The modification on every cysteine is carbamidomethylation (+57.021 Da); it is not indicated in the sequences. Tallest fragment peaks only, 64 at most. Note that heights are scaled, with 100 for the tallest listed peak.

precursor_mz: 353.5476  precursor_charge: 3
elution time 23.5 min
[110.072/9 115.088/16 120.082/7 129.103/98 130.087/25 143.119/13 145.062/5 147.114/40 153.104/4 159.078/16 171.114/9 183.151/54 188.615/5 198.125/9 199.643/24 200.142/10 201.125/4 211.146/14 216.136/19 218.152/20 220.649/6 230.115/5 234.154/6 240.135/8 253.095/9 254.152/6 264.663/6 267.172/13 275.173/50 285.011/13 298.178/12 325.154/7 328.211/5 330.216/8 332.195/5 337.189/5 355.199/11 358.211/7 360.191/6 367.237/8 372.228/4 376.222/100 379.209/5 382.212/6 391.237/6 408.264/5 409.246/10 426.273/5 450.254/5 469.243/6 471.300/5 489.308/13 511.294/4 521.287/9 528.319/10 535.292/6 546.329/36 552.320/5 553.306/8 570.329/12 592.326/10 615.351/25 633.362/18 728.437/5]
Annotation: 147.11 is y1 +K | 218.15 is y2 +A | 275.17 is y3 +G | 376.22 is y4 +T | 188.62 is y4^2 | 489.31 is y5 +L | 546.33 is y6 +G | 633.36 is y7 +S | 216.14 is b2 +SK | 426.27 is b4 +PI | 570.33 is b6 +SG | 129.10 is y1-H2O | 130.09 is y1-NH3 | 200.14 is y2-H2O | 201.13 is y2-NH3 | 358.21 is y4-H2O | 471.30 is y5-H2O | 528.32 is y6-H2O | 264.66 is y6-H2O^2 | 615.35 is y7-H2O | 728.44 is y8-H2O | 198.13 is b2-H2O | 408.26 is b4-H2O | 409.25 is b4-NH3 | 552.32 is b6-H2O | 553.31 is b6-NH3 | 143.12 is int GL-CO | 145.06 is int SG | 159.08 is int TG | 171.11 is int GL | 183.15 is int PI-CO | 211.15 is int PI | 230.12 is int TGA | 298.18 is int PIS | 355.20 is int PISG
Potential peptides:
1. SKPISGLTGAK, probability 99%
Calculated mass: 1057.6132 Da
Mass error: +7.4 ppm
From protein: Four and a half LIM domains protein 5 (FHL5, Q5TD97)
Taxon: Homo sapiens

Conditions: Sample species: Homo sapiens. The spectra were recorded with HCD fragmentation.